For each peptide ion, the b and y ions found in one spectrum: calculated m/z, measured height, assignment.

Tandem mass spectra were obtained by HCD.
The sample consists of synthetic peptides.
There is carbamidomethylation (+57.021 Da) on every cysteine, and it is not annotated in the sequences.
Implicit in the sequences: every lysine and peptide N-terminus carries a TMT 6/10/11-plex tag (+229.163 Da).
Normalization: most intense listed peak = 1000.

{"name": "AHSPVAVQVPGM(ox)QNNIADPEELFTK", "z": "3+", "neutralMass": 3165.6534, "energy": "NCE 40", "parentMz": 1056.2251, "peakList": [[525.2983,1000,"b3"],[1092.6139,780,"y7"],[396.7319,650,"b6^2+"],[792.4565,640,"b6"],[1019.5836,620,"b8"],[438.2662,490,"b2"],[891.5250,490,"b7"],[376.2757,450,"y1"],[361.2133,440,"b5^2+"],[477.3234,430,"y2"],[624.3918,430,"y3"],[721.4194,430,"b5"],[301.2073,290,"b1"],[737.4759,210,"y4"],[1118.6520,200,"b9"],[866.5185,150,"y5"],[446.2661,140,"b7^2+"],[1278.6779,120,"y9"],[263.1528,90,"b3^2+"],[311.6791,90,"b4^2+"],[510.2954,90,"b8^2+"],[1207.6407,90,"y8"],[608.3560,60,"b10^2+"],[622.3510,50,"b4"],[995.5611,50,"y6"],[1391.7620,30,"y10"],[219.6367,10,"b2^2+"]]}

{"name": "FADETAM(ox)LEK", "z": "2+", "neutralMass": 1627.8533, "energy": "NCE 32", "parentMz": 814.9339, "peakList": [[563.3027,1000,"b3"],[376.2757,610,"y1"],[377.2386,400,"b1"],[692.3453,320,"b4"],[864.4301,320,"b6"],[793.3929,260,"b5"],[505.3183,250,"y2"],[448.2757,240,"b2"],[618.4024,230,"y3"],[1066.5652,100,"y7"],[1011.4655,80,"b7"],[1253.5922,80,"b9"],[1252.6293,70,"y9"],[937.5226,50,"y6"],[1124.5496,40,"b8"],[1181.5922,40,"y8"]]}

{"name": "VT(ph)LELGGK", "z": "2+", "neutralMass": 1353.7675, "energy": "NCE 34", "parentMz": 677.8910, "peakList": [[845.5294,1000,"y6"],[329.2386,850,"b1"],[603.4027,820,"y4"],[490.3187,770,"y3"],[732.4453,640,"y5"],[510.2526,270,"b2"],[752.3793,250,"b4"],[376.2757,230,"y1"],[433.2972,200,"y2"],[865.4634,120,"b5"],[623.3367,100,"b3"],[1026.5433,40,"y7"],[922.4848,20,"b6"]]}

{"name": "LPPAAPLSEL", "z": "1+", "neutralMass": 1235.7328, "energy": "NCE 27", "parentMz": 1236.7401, "peakList": [[894.4931,1000,"y9"],[679.4340,260,"b5"],[343.2543,130,"b1"],[608.3969,70,"b4"],[558.3134,50,"y5"],[440.3070,40,"b2"],[889.5709,40,"b7"],[1105.6455,40,"b9"],[629.3505,20,"y6"],[797.4404,20,"y8"],[976.6029,20,"b8"]]}

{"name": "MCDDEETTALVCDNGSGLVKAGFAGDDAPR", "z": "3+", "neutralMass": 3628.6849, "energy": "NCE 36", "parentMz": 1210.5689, "peakList": [[343.2088,1000,"y3"],[751.2952,430,"b4"],[1282.5129,430,"b9"],[458.2358,410,"y4"],[930.9919,410,"y17^2+"],[1009.3804,380,"b6"],[976.4483,370,"y10"],[880.3378,360,"b5"],[1210.1155,310,"y22^2+"],[1395.5969,310,"b10"],[905.4112,290,"y9"],[636.2683,280,"b3"],[1110.4281,190,"b7"],[175.1190,160,"y1"],[1333.7062,160,"y11"],[1494.6654,160,"b11"],[361.2107,140,"b1"],[1068.5208,130,"y19^2+"],[1211.4758,120,"b8"],[272.1717,110,"y2"],[701.3213,110,"y7"],[873.9705,110,"y16^2+"],[1432.7745,110,"y12"],[801.9437,100,"y14^2+"],[1327.6293,100,"b20^2+"],[1644.2490,100,"b27^2+"],[630.2842,90,"y6"],[667.3568,90,"y11^2+"],[1118.0549,90,"y20^2+"],[1769.7229,90,"b13"],[1260.6393,80,"y23^2+"],[521.2413,70,"b2"],[848.3897,70,"y8"],[988.5054,70,"y18^2+"],[1174.5969,70,"y21^2+"],[716.8909,60,"y12^2+"]]}

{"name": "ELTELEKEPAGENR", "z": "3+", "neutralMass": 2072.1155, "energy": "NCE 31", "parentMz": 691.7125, "peakList": [[715.9108,1000,"b8^2+"],[892.9877,920,"b12^2+"],[686.3751,630,"y10^2+"],[289.1619,570,"y2"],[643.3158,500,"y6"],[950.0092,330,"b13^2+"],[565.3118,270,"y8^2+"],[702.3871,230,"b4"],[857.9623,220,"y13^2+"],[651.3895,200,"b7^2+"],[175.1190,170,"y1"],[359.2128,160,"b1"],[799.9557,150,"b10^2+"],[801.4202,150,"y12^2+"],[944.5138,140,"b6"],[828.4664,110,"b11^2+"],[472.2969,70,"b2"],[772.3584,70,"y7"],[750.8964,60,"y11^2+"],[815.4712,60,"b5"],[573.3445,50,"b3"],[629.8331,40,"y9^2+"],[764.4371,40,"b9^2+"],[475.2259,30,"y4"],[1129.6163,30,"y8"],[1258.6589,20,"y9"],[418.2045,10,"y3"],[546.2631,10,"y5"],[1430.8143,10,"b8"]]}

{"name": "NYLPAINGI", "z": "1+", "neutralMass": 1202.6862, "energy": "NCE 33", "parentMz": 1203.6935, "peakList": [[620.3605,1000,"b3"],[507.2765,780,"b2"],[788.4504,270,"b5"],[344.2131,240,"b1"],[584.3402,170,"y6"],[901.5345,150,"b6"],[1015.5774,70,"b7"],[717.4133,60,"b4"],[1072.5989,30,"b8"],[303.1663,20,"y3"],[697.4243,20,"y7"]]}

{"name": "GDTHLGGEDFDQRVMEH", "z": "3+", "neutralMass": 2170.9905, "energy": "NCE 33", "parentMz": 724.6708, "peakList": [[156.0768,1000,"y1"],[320.6662,387,"b4^2+"],[640.3252,306,"b4"],[503.2663,274,"b3"],[402.2186,226,"b2"],[1008.9678,210,"b16^2+"],[799.3879,194,"y6"],[1419.5957,145,"y12"],[556.2645,113,"b9^2+"],[405.7190,97,"b6^2+"],[498.7510,81,"b8^2+"],[400.1976,65,"y6^2+"],[687.3122,65,"b11^2+"],[285.1194,48,"y2"],[377.2083,48,"b5^2+"],[416.1598,48,"y3"],[531.2453,48,"y8^2+"],[753.4092,48,"b5"],[944.4465,48,"b15^2+"],[1061.4833,48,"y8"],[1176.5103,48,"y9"],[1373.6171,48,"b11"]]}